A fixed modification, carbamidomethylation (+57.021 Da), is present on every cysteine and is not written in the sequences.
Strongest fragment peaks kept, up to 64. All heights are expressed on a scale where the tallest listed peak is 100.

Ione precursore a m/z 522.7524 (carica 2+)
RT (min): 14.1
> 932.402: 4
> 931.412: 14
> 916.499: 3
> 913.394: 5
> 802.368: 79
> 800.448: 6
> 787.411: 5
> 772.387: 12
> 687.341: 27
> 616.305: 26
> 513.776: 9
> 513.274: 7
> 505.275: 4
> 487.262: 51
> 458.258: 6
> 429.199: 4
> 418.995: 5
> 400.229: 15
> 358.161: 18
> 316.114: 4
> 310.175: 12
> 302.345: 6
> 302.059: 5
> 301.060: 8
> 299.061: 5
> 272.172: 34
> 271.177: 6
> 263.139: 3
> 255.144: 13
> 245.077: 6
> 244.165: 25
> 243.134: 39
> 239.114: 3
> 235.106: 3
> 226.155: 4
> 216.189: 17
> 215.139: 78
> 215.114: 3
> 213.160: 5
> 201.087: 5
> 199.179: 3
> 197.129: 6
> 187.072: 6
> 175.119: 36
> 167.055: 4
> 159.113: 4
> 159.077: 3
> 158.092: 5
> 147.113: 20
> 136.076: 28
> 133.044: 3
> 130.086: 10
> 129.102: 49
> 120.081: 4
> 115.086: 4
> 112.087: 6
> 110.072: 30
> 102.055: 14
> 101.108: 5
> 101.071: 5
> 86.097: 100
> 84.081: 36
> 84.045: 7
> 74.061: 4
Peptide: LEDAESGAPR (near certain)
PTMs: none
Molecular formula: C42H69N13O18
Calculated monoisotopic mass: 1043.4884 Da
Mass error: +1.8 ppm
Observed mass: 1043.490 Da
Order taken from the database: G7-A8
Labelled peaks:
> 932.402: 4 "?"
> 931.412: 14 "y9"
> 916.499: 3 "?"
> 913.394: 5 "y9-H2O"
> 802.368: 79 "y8"
> 800.448: 6 "?"
> 787.411: 5 "?"
> 772.387: 12 "?"
> 687.341: 27 "y7"
> 616.305: 26 "y6"
> 513.776: 9 "?"
> 513.274: 7 "?"
> 505.275: 4 "?"
> 487.262: 51 "y5"
> 458.258: 6 "?"
> 429.199: 4 "b4"
> 418.995: 5 "?"
> 400.229: 15 "y4"
> 358.161: 18 "b3"
> 316.114: 4 "internal-EDA"
> 310.175: 12 "?"
> 302.345: 6 "?"
> 302.059: 5 "?"
> 301.060: 8 "?"
> 299.061: 5 "?"
> 272.172: 34 "y2"
> 271.177: 6 "?"
> 263.139: 3 "?"
> 255.144: 13 "y2-NH3"
> 245.077: 6 "internal-ED"
> 244.165: 25 "?"
> 243.134: 39 "b2"
> 239.114: 3 "?"
> 235.106: 3 "?"
> 226.155: 4 "?"
> 216.189: 17 "?"
> 215.139: 78 "a2"
> 215.114: 3 "?"
> 213.160: 5 "?"
> 201.087: 5 "internal-AE"
> 199.179: 3 "?"
> 197.129: 6 "?"
> 187.072: 6 "internal-DA"
> 175.119: 36 "y1"
> 167.055: 4 "?"
> 159.113: 4 "?"
> 159.077: 3 "internal-DA-CO"
> 158.092: 5 "y1-NH3"
> 147.113: 20 "?"
> 136.076: 28 "?"
> 133.044: 3 "?"
> 130.086: 10 "?"
> 129.102: 49 "?"
> 120.081: 4 "?"
> 115.086: 4 "?"
> 112.087: 6 "R-NH3 immonium"
> 110.072: 30 "?"
> 102.055: 14 "E immonium"
> 101.108: 5 "?"
> 101.071: 5 "?"
> 86.097: 100 "L/I immonium"
> 84.081: 36 "?"
> 84.045: 7 "E-H2O immonium"
> 74.061: 4 "?"

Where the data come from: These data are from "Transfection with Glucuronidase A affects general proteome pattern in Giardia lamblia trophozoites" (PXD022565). The sample originates from Giardia duodenalis assemblage B. The sample: strain: WBC6; material: trophozoites; genotype: wild type (untransfected); medium: modified TYI-S-33. The sample was digested using trypsin. Data were collected with HCD fragmentation on Q Exactive HF.